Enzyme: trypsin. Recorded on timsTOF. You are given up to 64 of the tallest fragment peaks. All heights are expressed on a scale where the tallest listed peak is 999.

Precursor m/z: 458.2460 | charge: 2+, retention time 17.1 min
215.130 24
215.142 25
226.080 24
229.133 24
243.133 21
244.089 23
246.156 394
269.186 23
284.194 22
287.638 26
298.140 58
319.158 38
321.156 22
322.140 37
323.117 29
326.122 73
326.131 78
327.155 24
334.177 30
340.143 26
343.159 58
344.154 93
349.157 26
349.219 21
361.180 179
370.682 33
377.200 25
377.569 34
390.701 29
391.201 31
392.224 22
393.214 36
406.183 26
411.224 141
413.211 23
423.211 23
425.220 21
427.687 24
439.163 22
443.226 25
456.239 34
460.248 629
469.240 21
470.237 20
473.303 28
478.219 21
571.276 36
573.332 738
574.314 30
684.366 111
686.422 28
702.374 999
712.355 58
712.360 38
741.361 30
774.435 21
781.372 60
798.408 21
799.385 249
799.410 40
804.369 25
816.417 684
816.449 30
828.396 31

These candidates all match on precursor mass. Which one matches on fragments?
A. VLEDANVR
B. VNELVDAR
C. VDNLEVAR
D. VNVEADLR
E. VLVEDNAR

Option B. Matched b and y ions: 1 for A, 8 for B, 3 for C, 2 for D and 2 for E.

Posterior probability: 0.99
Peak annotations: 702.374 y6; 573.332 y5; 816.417 y7; 460.248 y4; 246.156 y2; 799.385 y7-NH3; 361.180 y3; 684.366 y6-H2O; 344.154 y3-NH3; 326.131 b3-NH3; 343.159 b3; 456.239 b4; 443.226 y4-NH3; 226.080 int(NE-H2O); 244.089 int(NE); 798.408 y7-H2O; 243.133 int(EL)